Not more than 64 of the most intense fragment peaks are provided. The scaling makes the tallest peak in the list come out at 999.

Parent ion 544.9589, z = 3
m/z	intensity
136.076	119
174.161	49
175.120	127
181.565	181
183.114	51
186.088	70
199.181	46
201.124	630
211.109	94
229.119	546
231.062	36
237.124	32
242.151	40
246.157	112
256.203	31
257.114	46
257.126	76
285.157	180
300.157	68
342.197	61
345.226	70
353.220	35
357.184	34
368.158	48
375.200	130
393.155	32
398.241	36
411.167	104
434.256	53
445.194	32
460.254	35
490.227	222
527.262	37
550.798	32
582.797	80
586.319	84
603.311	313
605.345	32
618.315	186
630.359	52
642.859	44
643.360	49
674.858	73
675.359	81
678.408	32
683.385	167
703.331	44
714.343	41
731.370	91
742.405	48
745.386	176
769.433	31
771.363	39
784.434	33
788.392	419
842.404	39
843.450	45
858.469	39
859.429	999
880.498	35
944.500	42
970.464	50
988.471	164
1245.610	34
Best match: NK[+42.0106]IAGYTTHLM[+15.9949]K[+42.0106]R (prob. 0.40)
Neutral mass: 1631.855 Da
Ions assigned:
y1: 175.120
y2: 345.226
y4: 605.345
y5: 742.405
y6: 843.450
y7: 944.500
y9++: 582.797
y10++: 618.315
y11++: 674.858
b2: 285.157
b3: 398.241
y5-CH4SO: 678.408
y7-CH4SO: 880.498
y9-CH4SO++: 550.798
y10-CH4SO++: 586.319
y11-CH4SO++: 642.859
Y immonium: 136.076
y11-CH4SO++ isotope: 643.360
y11++ isotope: 675.359

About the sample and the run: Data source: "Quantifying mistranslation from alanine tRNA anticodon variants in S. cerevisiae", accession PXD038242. The sample was sourced from Saccharomyces cerevisiae. Cleavage enzyme: trypsin. Spectra were recorded on Orbitrap Eclipse using HCD fragmentation.